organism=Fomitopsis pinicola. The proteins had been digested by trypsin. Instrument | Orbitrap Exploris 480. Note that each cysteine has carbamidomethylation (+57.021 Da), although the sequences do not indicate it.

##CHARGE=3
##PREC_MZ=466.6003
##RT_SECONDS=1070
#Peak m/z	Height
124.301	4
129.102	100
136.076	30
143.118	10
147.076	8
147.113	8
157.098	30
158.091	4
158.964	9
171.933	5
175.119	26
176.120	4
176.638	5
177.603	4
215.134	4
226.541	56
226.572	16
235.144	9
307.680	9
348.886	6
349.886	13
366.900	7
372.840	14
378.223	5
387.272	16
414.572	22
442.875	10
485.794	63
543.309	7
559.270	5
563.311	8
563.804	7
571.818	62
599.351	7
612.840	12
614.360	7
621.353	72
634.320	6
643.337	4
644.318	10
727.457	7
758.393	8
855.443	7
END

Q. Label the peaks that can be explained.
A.
175.119 → y_1
387.272 → y_3
599.351 → y_5
485.794 → y_8++
543.309 → y_9++
571.818 → y_10++
621.353 → y_11++
414.572 → y_11+++
157.098 → b_2
158.091 → y_1-NH3
563.311 → y_10-NH3++
612.840 → y_11-NH3++
129.102 → a_2
176.120 → y_1 isotope

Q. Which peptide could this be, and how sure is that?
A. GVVGDSRKPDVIR
Confidence: secure
Not ruled out: n/a